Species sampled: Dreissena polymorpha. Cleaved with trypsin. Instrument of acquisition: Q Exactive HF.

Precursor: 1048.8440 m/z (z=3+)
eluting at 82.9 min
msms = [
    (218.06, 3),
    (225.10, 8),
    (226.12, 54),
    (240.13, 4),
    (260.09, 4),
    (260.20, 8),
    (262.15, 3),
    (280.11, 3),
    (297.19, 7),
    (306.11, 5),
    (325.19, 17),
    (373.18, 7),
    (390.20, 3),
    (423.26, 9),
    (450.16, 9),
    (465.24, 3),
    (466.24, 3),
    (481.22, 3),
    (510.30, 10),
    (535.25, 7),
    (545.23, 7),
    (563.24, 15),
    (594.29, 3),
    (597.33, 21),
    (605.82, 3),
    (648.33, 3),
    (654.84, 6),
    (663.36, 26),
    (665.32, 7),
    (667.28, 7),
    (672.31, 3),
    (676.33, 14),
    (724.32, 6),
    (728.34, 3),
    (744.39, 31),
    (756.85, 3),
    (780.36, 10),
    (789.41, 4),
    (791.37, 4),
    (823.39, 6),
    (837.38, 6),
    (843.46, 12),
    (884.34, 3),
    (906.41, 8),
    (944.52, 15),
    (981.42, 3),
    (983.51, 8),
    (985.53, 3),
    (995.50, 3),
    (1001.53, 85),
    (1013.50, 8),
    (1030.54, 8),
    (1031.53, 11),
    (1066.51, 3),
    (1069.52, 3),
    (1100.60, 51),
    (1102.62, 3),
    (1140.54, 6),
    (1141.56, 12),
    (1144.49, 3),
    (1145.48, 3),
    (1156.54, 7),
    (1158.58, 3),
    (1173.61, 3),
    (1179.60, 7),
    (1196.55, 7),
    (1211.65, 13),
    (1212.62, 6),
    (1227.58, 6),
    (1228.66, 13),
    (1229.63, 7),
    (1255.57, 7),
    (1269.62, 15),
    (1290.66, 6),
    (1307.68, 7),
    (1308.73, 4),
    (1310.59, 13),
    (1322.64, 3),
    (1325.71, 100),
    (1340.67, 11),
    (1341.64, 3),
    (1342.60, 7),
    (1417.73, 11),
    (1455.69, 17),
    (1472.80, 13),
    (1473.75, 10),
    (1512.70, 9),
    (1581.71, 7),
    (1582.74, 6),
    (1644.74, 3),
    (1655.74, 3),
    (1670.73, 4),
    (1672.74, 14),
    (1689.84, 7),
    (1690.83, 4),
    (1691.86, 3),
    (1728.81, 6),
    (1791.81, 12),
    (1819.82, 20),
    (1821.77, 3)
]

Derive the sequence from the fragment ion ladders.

The precursor, m/z 1048.8440 with charge state 3+, has neutral mass 3143.510 Da.

y series from the C-terminal end, starting value H2O + H+ (19.018):
y2 260.20: +241.18 = a gap, perhaps K + L/I
y3 423.26: +163.06 = Y
y4 510.30: +87.04 = S
y5 597.33: +87.03 = S
y6 744.39: +147.06 = F
y7 843.46: +99.07 = V
y8 944.52: +101.06 = T
y9 1001.53: +57.01 = G
y10 1100.60: +99.07 = V
y11 1228.66: +128.06 = Q
y12 1325.71: +97.05 = P
y? 1689.84: +364.13 = an unread stretch
Gap between the last y ion and the whole peptide (MH+): 1454.68 = an unread stretch

b series, read from the N-terminus, beginning at a proton (1.007):
b? 373.18: +372.17 = a mass that would fit W + W
b? 563.24: +190.06 = W(+3.99)
b? 676.33: +113.09 = L/I
b? 789.41: +113.08 = L/I
b? 1013.50: +224.09 = a gap, perhaps H + S
b? 1141.56: +128.06 = Q
b? 1269.62: +128.06 = Q
b? 1340.67: +71.05 = A
b? 1455.69: +115.02 = D
b? 1512.70: +57.01 = G
b? 1672.74: +160.04 = C(+57.02)
b? 1819.82: +147.08 = F

From these steps alone: [gap 372.17]W(+3.99)LL[gap 224.09]QQADGC(+57.02)FPQVGTVFSSY[gap 241.18]. I and L are not distinguished.

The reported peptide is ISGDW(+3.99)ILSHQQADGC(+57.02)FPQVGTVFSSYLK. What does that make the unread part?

- ISGD: calculated 372.164, observed 372.17
- SH: calculated 224.091, observed 224.09
- LK: calculated 241.179, observed 241.18
Calculated mass 3143.502 Da; observed 3143.510 Da.

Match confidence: fairly confident, 90%
Annotation: y12 at 1325.71, y9 at 1001.53, int PQ at 226.12, y10 at 1100.60, y6 at 744.39, y12(2+) at 663.36, y5 at 597.33, b16 at 1819.82, int PQV at 325.19, b13 at 1455.69, b11 at 1269.62, y8 at 944.52, b5 at 563.24, b15 at 1672.74, b6 at 676.33, y11 at 1228.66, y11-NH3 at 1211.65, y13 at 1472.80, b10 at 1141.56, y7 at 843.46, a16 at 1791.81, b12 at 1340.67, y4 at 510.30, b14 at 1512.70, int SGDW(+3.99) at 450.16, y3 at 423.26, b9 at 1013.50, int SH at 225.10, y9-H2O at 983.51, y2 at 260.20, y15 at 1689.84, b5-H2O at 545.23, b4 at 373.18, y12-H2O at 1307.68, a5 at 535.25, y12-NH3(2+) at 654.84, int DW(+3.99) at 306.11, b3-H2O at 240.13, b7 at 789.41, int SGD at 260.09, b9-H2O at 995.50, int SHQQ at 481.22, int GC(+57.02) at 218.06, b15-NH3 at 1655.74, b13(2+) at 728.34, int LSHQ at 466.24, a15 at 1644.74, y11-H2O(2+) at 605.82, b14(2+) at 756.85, b12-H2O at 1322.64, y19(2+) at 1066.51